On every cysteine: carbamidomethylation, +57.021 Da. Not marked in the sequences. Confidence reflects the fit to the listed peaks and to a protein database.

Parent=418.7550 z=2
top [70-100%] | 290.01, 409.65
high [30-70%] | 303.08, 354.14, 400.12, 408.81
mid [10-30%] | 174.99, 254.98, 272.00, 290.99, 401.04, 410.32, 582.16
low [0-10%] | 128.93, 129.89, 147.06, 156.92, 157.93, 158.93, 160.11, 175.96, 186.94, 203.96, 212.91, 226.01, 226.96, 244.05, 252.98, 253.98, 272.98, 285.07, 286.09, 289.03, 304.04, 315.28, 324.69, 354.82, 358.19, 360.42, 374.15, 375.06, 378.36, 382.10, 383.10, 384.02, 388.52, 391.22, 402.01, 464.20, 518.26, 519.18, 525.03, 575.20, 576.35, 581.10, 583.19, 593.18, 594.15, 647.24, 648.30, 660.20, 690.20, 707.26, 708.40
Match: EPRPLPK [90%]
PTMs: none
Chemical formula: C38H65N11O10
Mass error: +4.6 ppm
Share of listed intensity explained: 25%
Bonds covered: 3 of 6
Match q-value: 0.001
From protein: Thymidylate synthase (thyA, P0A886)
Protein positions: 223-229
Species: Escherichia coli
Observed mass: 835.495 Da
Order taken from the database: P2-R3, P4-L5, P6-K7
Peak annotations:
ion	m/z
precursor-H2O 2+	409.65
y6 2+	354.14
b5-H2O	575.20
y2-H2O	226.01
y2	244.05
b3	383.10
y1-H2O	128.93

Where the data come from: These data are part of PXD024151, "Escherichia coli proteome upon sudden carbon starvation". Organism of origin: Escherichia coli. Recorded for this sample: material: cells. The enzyme used for digestion was trypsin. Instrument: LTQ Orbitrap Elite (fragmentation by CID). Expect fragment mass errors of up to 0.5 m/z.